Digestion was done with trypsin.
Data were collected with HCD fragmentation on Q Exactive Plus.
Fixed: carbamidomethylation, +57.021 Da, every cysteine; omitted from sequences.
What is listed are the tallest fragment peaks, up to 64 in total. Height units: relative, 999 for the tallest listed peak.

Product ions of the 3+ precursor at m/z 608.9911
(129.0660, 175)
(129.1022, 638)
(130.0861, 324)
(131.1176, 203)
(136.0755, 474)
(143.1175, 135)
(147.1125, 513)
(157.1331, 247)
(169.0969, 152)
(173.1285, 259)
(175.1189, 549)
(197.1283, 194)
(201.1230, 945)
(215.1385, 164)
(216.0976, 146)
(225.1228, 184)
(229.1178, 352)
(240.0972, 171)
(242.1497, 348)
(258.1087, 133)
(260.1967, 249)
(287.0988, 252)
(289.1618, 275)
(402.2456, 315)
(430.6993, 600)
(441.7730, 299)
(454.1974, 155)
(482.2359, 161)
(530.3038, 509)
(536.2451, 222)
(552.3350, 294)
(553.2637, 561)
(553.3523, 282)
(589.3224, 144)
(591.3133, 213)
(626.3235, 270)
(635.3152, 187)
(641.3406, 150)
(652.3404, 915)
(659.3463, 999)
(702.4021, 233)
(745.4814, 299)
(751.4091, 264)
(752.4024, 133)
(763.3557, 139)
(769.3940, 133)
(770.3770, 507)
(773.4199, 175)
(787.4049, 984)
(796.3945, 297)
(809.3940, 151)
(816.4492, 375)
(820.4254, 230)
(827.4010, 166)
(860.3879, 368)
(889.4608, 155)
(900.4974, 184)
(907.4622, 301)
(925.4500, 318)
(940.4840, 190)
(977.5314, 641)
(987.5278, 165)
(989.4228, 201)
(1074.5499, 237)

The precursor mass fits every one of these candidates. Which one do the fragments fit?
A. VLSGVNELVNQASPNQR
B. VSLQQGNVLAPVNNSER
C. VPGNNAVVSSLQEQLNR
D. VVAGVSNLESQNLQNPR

Chosen: C (VPGNNAVVSSLQEQLNR).

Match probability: 99%
Fragment annotation: 175.12 -> y(1); 197.13 -> b(2); 289.16 -> y(2); 402.25 -> y(3); 482.24 -> b(5); 530.30 -> y(4); 536.25 -> b(6)-NH3; 635.32 -> b(7)-NH3; 641.34 -> y(5)-H2O; 652.34 -> b(7); 659.35 -> y(5); 751.41 -> b(8); 769.39 -> y(6)-H2O; 770.38 -> y(6)-NH3; 787.40 -> y(6); 820.43 -> b(9)-H2O; 900.50 -> y(7); 907.46 -> b(10)-H2O; 987.53 -> y(8); 1074.55 -> y(9)